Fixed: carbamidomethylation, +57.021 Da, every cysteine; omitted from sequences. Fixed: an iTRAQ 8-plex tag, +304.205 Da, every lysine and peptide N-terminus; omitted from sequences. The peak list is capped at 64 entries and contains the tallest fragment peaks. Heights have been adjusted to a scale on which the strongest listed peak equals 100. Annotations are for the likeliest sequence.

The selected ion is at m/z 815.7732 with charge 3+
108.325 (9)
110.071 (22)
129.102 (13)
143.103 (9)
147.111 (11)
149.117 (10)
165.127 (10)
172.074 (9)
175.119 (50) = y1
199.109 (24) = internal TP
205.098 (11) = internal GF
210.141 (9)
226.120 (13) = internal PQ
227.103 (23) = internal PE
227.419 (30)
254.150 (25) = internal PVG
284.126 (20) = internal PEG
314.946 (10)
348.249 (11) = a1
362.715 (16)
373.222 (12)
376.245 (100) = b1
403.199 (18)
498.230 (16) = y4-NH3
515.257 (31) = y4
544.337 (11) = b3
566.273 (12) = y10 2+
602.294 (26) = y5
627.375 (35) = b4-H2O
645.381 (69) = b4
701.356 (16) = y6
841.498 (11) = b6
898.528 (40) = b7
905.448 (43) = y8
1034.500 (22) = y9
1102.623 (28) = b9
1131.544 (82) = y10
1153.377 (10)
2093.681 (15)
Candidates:
* APATPVGFGVIPEGFVSPQDR | very high
Modified residues: only the fixed ones
Molecular formula: C105[13C]7H173N28[15N]O32
Matched intensity: 77%
Bonds covered: 13 of 20
Neutral mass: 2444.298 Da
Order not fixed by the main ion series: P2-A3, P5-V6, F8-G9, V10-I11, G14-F15, P18-D20

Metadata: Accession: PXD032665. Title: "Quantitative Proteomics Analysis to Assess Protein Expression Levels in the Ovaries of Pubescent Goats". Biological source: Capra hircus. Conditions of this sample: strain: Anhui white goat; material: ovary; itraq mix: prepubertal and pubertal ovaries. enzyme=trypsin. Spectra were acquired on Q Exactive HF.